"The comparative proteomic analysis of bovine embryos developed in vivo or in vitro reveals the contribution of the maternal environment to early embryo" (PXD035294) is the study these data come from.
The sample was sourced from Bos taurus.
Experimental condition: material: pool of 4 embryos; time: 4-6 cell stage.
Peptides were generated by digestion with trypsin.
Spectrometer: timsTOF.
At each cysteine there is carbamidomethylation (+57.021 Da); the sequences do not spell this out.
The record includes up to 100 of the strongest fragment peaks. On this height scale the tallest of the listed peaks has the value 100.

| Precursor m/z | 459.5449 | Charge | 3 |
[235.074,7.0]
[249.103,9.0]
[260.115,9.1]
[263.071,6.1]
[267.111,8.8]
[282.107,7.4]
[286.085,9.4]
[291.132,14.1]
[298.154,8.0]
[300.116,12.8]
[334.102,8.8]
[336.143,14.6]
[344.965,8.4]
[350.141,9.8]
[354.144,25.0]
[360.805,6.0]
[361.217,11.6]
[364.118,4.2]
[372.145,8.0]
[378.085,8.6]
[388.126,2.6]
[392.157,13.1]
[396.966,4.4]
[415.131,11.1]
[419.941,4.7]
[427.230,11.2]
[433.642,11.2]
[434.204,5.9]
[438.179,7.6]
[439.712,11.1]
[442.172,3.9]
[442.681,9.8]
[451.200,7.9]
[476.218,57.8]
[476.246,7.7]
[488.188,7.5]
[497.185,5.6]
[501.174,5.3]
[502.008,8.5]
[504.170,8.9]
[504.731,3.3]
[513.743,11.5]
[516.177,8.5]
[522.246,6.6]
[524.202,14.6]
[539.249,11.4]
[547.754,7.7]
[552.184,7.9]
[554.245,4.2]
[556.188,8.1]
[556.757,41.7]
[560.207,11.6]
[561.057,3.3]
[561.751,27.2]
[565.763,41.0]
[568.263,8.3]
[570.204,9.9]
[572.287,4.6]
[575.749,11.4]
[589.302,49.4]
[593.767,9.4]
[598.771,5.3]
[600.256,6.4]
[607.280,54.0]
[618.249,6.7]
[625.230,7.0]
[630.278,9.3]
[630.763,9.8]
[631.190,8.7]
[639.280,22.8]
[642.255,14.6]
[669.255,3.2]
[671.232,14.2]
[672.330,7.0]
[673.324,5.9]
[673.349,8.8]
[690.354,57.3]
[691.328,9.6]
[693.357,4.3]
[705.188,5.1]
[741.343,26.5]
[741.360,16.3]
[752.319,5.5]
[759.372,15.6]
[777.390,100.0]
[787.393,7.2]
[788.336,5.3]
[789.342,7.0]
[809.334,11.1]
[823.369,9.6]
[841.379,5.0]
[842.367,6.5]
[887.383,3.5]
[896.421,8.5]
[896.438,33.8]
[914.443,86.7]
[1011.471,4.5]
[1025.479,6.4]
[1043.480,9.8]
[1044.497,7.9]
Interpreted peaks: [(235.074, "internal M[Oxidation]S"), (364.118, "internal M[Oxidation]SE"), (451.200, "b8^2"), (476.218, "y3"), (501.174, "internal M[Oxidation]SEH"), (513.743, "y8-NH3^2"), (522.246, "y8^2"), (556.757, "y9-H2O^2"), (565.763, "y9^2"), (572.287, "y4-NH3"), (589.302, "y4"), (600.256, "b5"), (607.280, "y10-CH4SO^2"), (630.278, "y10-H2O^2"), (630.763, "y10-NH3^2"), (639.280, "y10^2"), (669.255, "b6-H2O"), (672.330, "y5-H2O"), (673.324, "y5-NH3"), (690.354, "y5"), (759.372, "y6-H2O"), (777.390, "y6"), (788.336, "b7"), (896.438, "y7-H2O"), (914.443, "y7"), (1025.479, "y8-H2O"), (1043.480, "y8")]
Proposed sequence: VM[Oxidation]SEHSTLWDR (confidence 99%)
Calculated mass: 1375.6190 Da; Backbone bonds with an ion: 8 of 10; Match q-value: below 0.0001